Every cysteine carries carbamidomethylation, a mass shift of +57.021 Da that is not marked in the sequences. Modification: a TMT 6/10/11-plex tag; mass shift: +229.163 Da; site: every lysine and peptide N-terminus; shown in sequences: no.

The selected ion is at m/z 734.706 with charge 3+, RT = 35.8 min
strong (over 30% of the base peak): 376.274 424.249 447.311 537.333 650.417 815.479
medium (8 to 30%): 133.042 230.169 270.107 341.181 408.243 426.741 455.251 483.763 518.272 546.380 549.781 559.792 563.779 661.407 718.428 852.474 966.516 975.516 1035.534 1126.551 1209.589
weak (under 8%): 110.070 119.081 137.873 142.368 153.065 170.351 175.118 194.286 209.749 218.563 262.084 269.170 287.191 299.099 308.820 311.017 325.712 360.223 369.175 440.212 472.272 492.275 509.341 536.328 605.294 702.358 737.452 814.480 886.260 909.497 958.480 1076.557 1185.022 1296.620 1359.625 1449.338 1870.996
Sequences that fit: {"GHIISDGGCTCPGDVAK": 0.99}
Chemical formula: C86[13C]8H154N24[15N]2O30S2 | Calculated mass: 2201.0975 Da | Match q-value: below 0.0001 | Protein match: GMP reductase (GMPR, A0ABI7Z2Y3) | Location: 210-226 | Residues whose order the peaks leave open: none
What each peak is:
110.070,immonium H
133.042,immonium C(cam)
230.169,whole tag
262.084,int CT
269.170,b3(2+)
270.107,int PGD
287.191,b1
325.712,b4(2+)
360.223,b5-H2O(2+)
369.175,int PGDV
376.274,y1
408.243,y6(2+)
424.249,b2
426.741,b6(2+)
440.212,int PGDVA
447.311,y2
455.251,b7(2+)
483.763,b8(2+)
509.341,a3
537.333,b3
546.380,y3
563.779,b9(2+)
605.294,b10-H2O(2+)
650.417,b4
661.407,y4
718.428,y5
737.452,b5
815.479,y6
852.474,b6
909.497,b7
966.516,b8
975.516,y7
1076.557,y8
1126.551,b9
1209.589,b10-H2O

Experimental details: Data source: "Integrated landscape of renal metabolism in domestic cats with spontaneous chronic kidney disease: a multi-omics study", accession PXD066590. Sample organism: Felis catus. For digestion, trypsin was used. MS/MS acquired on Orbitrap Fusion Lumos.